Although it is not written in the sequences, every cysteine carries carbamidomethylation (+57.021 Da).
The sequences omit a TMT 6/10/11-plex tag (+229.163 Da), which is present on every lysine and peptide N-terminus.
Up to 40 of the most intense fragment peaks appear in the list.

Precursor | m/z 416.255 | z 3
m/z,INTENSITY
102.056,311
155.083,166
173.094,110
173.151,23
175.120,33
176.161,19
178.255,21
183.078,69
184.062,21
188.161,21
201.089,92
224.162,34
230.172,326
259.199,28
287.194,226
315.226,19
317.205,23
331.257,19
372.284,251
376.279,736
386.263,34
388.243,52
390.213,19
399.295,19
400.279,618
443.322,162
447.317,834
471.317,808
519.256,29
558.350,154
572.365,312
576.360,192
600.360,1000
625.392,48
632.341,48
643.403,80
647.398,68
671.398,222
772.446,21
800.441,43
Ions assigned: 376.279 y1, 447.317 y2, 224.162 y2 2+, 576.360 y3, 647.398 y4, 287.194 b1, 400.279 b2, 471.317 b3, 600.360 b4, 671.398 b5, 800.441 b6, 558.350 y3-H2O, 259.199 a1, 372.284 a2, 443.322 a3, 572.365 a4, 643.403 a5, 772.446 a6, 173.094 internal AE-CO, 183.078 internal AE-H2O, 201.089 internal AE, 102.056 imm. E, 230.172 intact tag
Best match: GLAEAEAK - 99%
PTMs: only the fixed ones | Formula: C49[13C]8H97N11[15N]2O17 | Calculated mass: 1245.7334 Da | Explained intensity: 92% | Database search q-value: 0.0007 | Organism: Desulfitobacterium hafniense | Precursor neutral mass: 1245.743 Da

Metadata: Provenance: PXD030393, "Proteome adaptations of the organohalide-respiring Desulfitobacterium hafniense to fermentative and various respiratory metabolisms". The sample analysed here came from Desulfitobacterium hafniense DCB-2. Recorded for this sample: strain: DCB-2; material: cells; extract: OFF-Gel peptide fraction; fraction: 02. Enzyme used for proteolysis: trypsin. Tandem mass spectra were obtained on Orbitrap Fusion Lumos by means of HCD fragmentation.